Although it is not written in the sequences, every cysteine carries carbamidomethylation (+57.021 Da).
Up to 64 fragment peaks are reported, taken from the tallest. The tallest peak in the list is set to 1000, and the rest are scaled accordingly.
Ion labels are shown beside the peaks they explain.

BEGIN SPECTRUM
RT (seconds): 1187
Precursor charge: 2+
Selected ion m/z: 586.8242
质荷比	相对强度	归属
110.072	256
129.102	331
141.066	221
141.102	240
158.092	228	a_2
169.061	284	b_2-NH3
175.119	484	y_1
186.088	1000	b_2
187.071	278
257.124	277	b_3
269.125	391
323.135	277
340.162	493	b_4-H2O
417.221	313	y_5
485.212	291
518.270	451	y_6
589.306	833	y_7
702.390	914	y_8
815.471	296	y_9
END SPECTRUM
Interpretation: ANATILATGGAGR 99%
Modifications: none
Chemical formula: C48H85N17O17
Calculated monoisotopic mass: 1171.6309 Da
Bonds covered: 8 of 12
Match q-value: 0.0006

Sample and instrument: For digestion, trypsin was used. Instrument: Q Exactive.